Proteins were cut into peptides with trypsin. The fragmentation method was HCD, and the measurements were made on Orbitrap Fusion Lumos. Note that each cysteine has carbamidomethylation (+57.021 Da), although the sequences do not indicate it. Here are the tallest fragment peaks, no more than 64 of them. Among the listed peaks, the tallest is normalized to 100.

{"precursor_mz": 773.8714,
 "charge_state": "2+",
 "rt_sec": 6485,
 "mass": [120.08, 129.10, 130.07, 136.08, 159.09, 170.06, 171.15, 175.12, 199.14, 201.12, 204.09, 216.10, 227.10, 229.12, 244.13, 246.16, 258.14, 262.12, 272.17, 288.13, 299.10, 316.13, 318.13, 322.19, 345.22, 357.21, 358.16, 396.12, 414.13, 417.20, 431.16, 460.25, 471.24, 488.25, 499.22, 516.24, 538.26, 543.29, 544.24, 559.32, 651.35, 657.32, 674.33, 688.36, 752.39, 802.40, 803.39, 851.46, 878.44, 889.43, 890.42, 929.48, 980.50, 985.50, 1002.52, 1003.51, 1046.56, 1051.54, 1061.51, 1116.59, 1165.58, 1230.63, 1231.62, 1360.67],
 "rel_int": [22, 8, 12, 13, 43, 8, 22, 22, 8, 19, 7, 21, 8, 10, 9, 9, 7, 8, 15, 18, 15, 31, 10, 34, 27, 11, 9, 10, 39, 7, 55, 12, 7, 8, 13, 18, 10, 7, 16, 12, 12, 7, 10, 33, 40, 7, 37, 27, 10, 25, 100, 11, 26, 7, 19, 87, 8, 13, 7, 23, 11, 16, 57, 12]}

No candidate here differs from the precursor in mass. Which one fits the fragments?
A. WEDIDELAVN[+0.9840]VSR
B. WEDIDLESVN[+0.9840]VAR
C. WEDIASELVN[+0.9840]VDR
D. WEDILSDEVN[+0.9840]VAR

D
Matched ions (b and y): 8 for A, 12 for B, 8 for C and 16 for D.

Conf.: 0.99
Peaks accounted for:
| m/z | ion |
|---|---|
| 159.09 | W immonium |
| 175.12 | y1 |
| 201.12 | internal LS |
| 229.12 | internal DI |
| 246.16 | y2 |
| 288.13 | a2 |
| 316.13 | b2 |
| 345.22 | y3 |
| 358.16 | internal EDI |
| 431.16 | b3 |
| 460.25 | y4 |
| 471.24 | internal EDIL |
| 516.24 | a4 |
| 544.24 | b4 |
| 559.32 | y5 |
| 657.32 | b5 |
| 688.36 | y6 |
| 803.39 | y7 |
| 890.42 | y8 |
| 985.50 | y9-H2O |
| 1003.51 | y9 |
| 1116.59 | y10 |
| 1231.62 | y11 |
| 1360.67 | y12 |